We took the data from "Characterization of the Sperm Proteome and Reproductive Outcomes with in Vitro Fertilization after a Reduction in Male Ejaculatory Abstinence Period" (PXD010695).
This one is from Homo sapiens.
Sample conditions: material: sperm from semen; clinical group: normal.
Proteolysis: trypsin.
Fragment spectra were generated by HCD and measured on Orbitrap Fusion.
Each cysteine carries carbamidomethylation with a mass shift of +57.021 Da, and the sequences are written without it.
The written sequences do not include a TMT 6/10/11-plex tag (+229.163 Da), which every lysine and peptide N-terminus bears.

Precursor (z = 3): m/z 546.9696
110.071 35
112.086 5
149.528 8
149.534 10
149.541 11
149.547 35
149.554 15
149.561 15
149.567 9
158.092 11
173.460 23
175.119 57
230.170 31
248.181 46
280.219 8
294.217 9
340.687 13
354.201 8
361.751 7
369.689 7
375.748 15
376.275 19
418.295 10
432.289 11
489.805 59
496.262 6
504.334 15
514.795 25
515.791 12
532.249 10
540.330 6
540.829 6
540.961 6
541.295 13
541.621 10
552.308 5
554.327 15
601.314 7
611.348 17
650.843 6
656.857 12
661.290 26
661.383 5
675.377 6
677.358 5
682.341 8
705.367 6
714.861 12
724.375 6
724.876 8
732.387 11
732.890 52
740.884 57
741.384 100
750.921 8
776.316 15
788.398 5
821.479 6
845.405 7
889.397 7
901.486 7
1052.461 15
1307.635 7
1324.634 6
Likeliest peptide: KYIDENQDR
Estimated probability: 0.99
Modifications: only the fixed ones
Theoretical neutral mass: 1637.8779 Da
Explained intensity: 38%
Cleavages seen: 8 of 8
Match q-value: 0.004
Taxon: Homo sapiens
Observed mass: 1637.887 Da
Order not shown by the fragments: none
Peak identities:
| m/z | ion |
|---|---|
| 112.086 | immonium R-NH3 |
| 158.092 | y1-NH3+ |
| 175.119 | y1+ |
| 230.170 | intact tag |
| 294.217 | b1++ |
| 375.748 | b2++ |
| 432.289 | b3++ |
| 489.805 | b4++ |
| 532.249 | y4+ |
| 540.961 | precursor-H2O+++ |
| 541.295 | precursor-NH3+++ |
| 554.327 | b5++ |
| 611.348 | b6++ |
| 661.290 | y5+ |
| 675.377 | b7++ |
| 724.375 | b8-NH3++ |
| 724.876 | b8-NH3++ 13C |
| 732.890 | b8++ |
| 776.316 | y6+ |
| 889.397 | y7+ |
| 1052.461 | y8+ |